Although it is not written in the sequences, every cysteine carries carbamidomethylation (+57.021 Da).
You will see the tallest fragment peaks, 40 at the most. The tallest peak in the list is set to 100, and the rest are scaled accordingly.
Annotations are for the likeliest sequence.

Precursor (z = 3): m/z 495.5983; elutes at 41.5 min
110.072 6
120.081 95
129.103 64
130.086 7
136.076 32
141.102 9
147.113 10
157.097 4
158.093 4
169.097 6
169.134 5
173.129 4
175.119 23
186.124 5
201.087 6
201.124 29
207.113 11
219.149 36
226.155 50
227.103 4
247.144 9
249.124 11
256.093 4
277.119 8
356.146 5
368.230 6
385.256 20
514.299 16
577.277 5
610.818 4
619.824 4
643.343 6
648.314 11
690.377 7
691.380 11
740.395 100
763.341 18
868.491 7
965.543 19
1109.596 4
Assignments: 175.12 [y1]; 385.26 [y3]; 514.30 [y4]; 643.34 [y5]; 740.40 [y6]; 868.49 [y7]; 965.54 [y8]; 1109.60 [y10]; 619.82 [y11^2]; 247.14 [b2]; 158.09 [y1-NH3]; 368.23 [y3-NH3]; 610.82 [y11-H2O^2]; 219.15 [a2]; 226.16 [int(PK)]; 227.10 [int(PE)]; 249.12 [int(FE-CO)]; 277.12 [int(FE)]; 356.15 [int(PEE)]; 120.08 [F immonium]
Match: VFEGSPKPEEPLR
Certainty: 0.99
Calculated monoisotopic mass: 1483.7671 Da
Mass error: +4.0 ppm
Backbone bonds with an ion: 9 of 12
Protein's organism: Mus musculus

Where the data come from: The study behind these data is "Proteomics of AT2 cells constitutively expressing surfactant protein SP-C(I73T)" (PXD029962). The sample originates from Mus musculus. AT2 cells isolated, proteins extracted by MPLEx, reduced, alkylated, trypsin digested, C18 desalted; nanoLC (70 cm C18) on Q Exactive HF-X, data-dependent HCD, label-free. Protein digestion was performed with trypsin. The peptide ions were fragmented by HCD.